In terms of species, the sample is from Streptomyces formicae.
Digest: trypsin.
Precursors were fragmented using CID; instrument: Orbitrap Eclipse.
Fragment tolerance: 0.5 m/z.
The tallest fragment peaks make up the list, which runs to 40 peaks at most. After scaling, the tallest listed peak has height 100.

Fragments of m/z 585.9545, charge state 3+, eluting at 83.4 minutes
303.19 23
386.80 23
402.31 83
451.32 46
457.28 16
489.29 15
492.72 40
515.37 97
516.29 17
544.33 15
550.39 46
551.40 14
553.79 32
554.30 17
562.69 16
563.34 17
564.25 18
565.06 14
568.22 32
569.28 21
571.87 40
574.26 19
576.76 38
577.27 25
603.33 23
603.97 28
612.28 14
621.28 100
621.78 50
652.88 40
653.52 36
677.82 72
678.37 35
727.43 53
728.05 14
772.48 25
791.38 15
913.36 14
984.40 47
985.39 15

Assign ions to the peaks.
* 303.19 = y2 +QR
* 402.31 = y3 +V
* 515.37 = y4 +L
* 772.48 = y6 +WA
* 386.80 = y6++
* 913.36 = b8
* 457.28 = b8++
* 984.40 = b9 +A
* 492.72 = b9++
* 621.28 = b11++ +WA
* 677.82 = b12++ +L
* 791.38 = b14++ +VQ
* 576.76 = b10-H2O++
* 612.28 = b11-H2O++
* 727.43 = b13++ or b6
* 516.29 = y4 isotope
* 985.39 = b9 isotope

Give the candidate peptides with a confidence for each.
DLHDM[Oxidation]VADAWALVQR
Reliability: confident

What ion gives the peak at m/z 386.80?
Ion y6++ is the peak at m/z 386.80: the last 6 residues (WALVQR), charge 2+.

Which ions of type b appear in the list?
b8, b9, b11, b12 and b14.

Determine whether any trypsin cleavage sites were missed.
No missed cleavages.